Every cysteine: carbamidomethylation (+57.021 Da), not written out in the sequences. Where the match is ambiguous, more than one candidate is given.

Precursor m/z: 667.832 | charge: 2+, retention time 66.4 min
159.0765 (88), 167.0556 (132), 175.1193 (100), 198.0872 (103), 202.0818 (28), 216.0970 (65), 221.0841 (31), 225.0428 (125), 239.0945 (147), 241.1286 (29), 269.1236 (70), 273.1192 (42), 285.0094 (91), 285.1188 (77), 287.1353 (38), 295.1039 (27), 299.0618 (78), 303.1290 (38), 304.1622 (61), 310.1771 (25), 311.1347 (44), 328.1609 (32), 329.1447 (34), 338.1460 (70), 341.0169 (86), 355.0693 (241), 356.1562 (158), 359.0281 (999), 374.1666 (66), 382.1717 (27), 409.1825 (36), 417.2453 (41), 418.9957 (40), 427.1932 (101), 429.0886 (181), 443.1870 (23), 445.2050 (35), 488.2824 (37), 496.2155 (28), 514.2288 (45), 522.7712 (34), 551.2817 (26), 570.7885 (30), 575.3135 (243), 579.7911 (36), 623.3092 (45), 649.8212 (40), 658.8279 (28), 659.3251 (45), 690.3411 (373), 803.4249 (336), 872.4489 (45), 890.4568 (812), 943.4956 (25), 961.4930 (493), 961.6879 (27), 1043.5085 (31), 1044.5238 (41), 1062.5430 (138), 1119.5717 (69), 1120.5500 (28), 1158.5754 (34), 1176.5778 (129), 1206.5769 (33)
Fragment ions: [(175.12, "y1 +R"), (304.16, "y2 +E"), (417.25, "y3 +I"), (488.28, "y4 +A"), (575.31, "y5 +S"), (690.34, "y6 +D"), (803.42, "y7 +L"), (890.46, "y8 +S"), (961.49, "y9 +A"), (1062.54, "y10 +T"), (1119.57, "y11 +G"), (1176.58, "y12 +G"), (159.08, "b2 +AS"), (216.10, "b3 +G"), (273.12, "b4 +G"), (374.17, "b5 +T"), (445.21, "b6 +A"), (287.14, "y2-NH3"), (872.45, "y8-H2O"), (1044.52, "y10-H2O"), (522.77, "y10-H2O++"), (551.28, "y11-H2O++"), (1158.58, "y12-H2O"), (579.79, "y12-H2O++"), (623.31, "y13-H2O++"), (198.09, "b3-H2O"), (356.16, "b5-H2O"), (427.19, "b6-H2O"), (514.23, "b7-H2O"), (658.83, "precursor-H2O++"), (202.08, "int. SGG"), (303.13, "int. SGGT"), (659.33, "precursor-H2O++ iso1")]
Interpretation: ASGGTASLDSAIER 99%
Elemental formula: C53H91N17O23; Share of listed intensity explained: 58%; Bonds covered: 12 of 13; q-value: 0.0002; From protein: Ferredoxin oxidoreductase gamma subunit (forG1, O67256); Taxon: Aquifex aeolicus; Observed mass: 1333.649 Da; Cleavage: one end was not made by the enzyme; Stretches of unproven order: A1-S2

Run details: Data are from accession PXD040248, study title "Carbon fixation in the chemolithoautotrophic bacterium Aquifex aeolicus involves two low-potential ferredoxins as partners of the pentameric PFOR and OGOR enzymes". Sample species: Aquifex aeolicus. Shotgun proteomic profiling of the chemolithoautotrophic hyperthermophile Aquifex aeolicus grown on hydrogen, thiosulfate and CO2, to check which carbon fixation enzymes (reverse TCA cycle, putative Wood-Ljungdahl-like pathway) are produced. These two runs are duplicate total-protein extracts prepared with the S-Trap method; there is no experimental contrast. Cells lysed, total soluble and membrane proteins solubilised in 5% SDS, trypsin digested on S-Trap micro columns; nano-LC C18 (EASY-spray) on Q Exactive Plus, top-10 data-dependent acquisition, Proteome Discoverer/Sequest search. Experimental condition: strain: VF5; material: cells; medium: SME mineral medium with thiosulfate under H2/CO2; time: late exponential phase; extract: total protein extract (5% SDS), S-Trap digestion. Cleavage enzyme: trypsin. Fragment ions were generated by HCD.